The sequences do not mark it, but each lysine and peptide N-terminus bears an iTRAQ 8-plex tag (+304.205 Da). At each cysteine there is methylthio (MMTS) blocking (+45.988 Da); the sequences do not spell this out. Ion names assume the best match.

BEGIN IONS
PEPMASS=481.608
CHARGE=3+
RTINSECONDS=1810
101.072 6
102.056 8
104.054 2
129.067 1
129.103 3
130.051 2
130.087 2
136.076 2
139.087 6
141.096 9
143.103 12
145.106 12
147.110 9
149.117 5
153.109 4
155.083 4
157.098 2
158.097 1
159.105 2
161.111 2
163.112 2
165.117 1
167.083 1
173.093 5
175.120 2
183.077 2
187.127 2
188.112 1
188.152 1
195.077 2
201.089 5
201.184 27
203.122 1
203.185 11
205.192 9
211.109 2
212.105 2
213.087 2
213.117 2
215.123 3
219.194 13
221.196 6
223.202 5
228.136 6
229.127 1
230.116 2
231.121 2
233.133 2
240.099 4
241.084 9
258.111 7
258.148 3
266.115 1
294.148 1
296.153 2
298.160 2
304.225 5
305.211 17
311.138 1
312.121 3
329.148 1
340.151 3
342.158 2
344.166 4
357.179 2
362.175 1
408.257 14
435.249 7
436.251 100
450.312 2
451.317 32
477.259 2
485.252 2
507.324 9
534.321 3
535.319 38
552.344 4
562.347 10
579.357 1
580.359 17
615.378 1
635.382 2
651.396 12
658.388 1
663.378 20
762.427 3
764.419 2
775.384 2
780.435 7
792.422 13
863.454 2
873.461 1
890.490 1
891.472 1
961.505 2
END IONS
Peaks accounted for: y1+ +K = 451.317, y2+ +E = 580.359, y3+ +A = 651.396, y4+ +E = 780.435, b1+ +M = 436.251, b2+ +V = 535.319, b3+ +Q = 663.378, b4+ +E = 792.422, b5+ +A = 863.454, y2-H2O+ = 562.347, y4-H2O+ = 762.427, y5-H2O+ = 890.490, y5-NH3+ = 891.472, a1+ = 408.257, a2+ = 507.324, a3+ = 635.382, immonium E = 102.056, immonium M = 104.054, whole tag = 305.211
Putative IDs:
1. MVQEAEK (firm)
Molecular formula: C48[13C]14H107N15[15N]2O19S
Theoretical neutral mass: 1441.8060 Da
Explained intensity: 52%
Cleavages seen: 6 of 6
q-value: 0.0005
Neutral mass: 1441.802 Da
Residues the ladder does not order: none

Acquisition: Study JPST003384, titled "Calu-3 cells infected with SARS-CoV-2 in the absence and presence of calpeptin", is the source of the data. The biological material was derived from Homo sapiens. Recorded for this sample: strain: Calu-3; material: cells. Proteins were proteolysed with trypsin. Acquisition was done on TripleTOF 5600.